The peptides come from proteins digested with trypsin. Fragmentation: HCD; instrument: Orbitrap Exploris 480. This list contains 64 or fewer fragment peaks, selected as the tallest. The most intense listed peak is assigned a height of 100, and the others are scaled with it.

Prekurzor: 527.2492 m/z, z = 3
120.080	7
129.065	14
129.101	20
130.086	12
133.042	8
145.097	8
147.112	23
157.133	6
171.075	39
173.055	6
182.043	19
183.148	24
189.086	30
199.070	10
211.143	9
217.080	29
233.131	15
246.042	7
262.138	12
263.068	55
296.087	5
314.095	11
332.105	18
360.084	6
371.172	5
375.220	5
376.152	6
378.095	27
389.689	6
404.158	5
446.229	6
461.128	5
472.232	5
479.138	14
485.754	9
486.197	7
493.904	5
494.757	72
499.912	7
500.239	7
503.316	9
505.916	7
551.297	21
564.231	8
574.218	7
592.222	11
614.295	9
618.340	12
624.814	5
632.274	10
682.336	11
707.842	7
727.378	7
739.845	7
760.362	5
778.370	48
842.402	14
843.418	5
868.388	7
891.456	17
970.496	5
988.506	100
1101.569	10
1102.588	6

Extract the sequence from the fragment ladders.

The precursor is at m/z 527.2492, its charge is 3+, and its neutral mass is 1578.726 Da.

Starting from water plus a proton (19.018), the y series reads from the C-terminus:
y1 147.112: +128.094 = K
y2 262.138: +115.026 = D
y3 375.220: +113.082 = L/I
y4 503.316: +128.096 = K
y5 618.340: +115.024 = D
y6 778.370: +160.030 = C(+57.02)
y7 891.456: +113.086 = L/I
y8 988.506: +97.050 = P
From the end of the y ladder to the whole peptide (MH+): 591.23 = a stretch that the mass alone does not identify

b series, reading in from the N-terminus, initial value a proton (1.007):
b2 217.080: +216.073 = a gap consistent with D + T, or E + S
b3 332.105: +115.025 = D
b4 479.138: +147.033 = M(+15.99)
b5 592.222: +113.084 = L/I

Sequence with mass gaps: [216.073]DM(+15.99)LPLC(+57.02)DKLDK. Mass does not tell L from I, so L stands for either.

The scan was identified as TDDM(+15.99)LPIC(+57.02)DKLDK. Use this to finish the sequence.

216.073 Da is TD, whose residues add up to 216.075.
The whole peptide comes to 1578.727 Da, against 1578.726 measured.

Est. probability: 0.99
Peak labels:
mz,ion
129.101,y1-H2O+
130.086,y1-NH3+
133.042,immonium C(cam)
147.112,y1+
183.148,LP-CO internal
189.086,a2+
199.070,b2-H2O+
211.143,LP internal
217.080,b2+
262.138,y2+
263.068,DM(+15.99) internal
314.095,b3-H2O+
332.105,b3+
371.172,PIC(+57.02) internal
375.220,y3+
376.152,DM(+15.99)L internal
378.095,DDM(+15.99) internal
389.689,y6++
404.158,C(+57.02)DK internal
446.229,y7++
461.128,b4-H2O+
479.138,b4+
485.754,y8-H2O++
486.197,PIC(+57.02)D internal
494.757,y8++
503.316,y4+
505.916,precursor-CH4SO+++
551.297,y9++
564.231,a5+
574.218,b5-H2O+
592.222,b5+
614.295,PIC(+57.02)DK internal
618.340,y5+
624.814,y10++
682.336,y11++
707.842,y12-CH4SO++
727.378,PIC(+57.02)DKL internal
739.845,y12++
760.362,y6-H2O+
778.370,y6+
891.456,y7+
970.496,y8-H2O+
988.506,y8+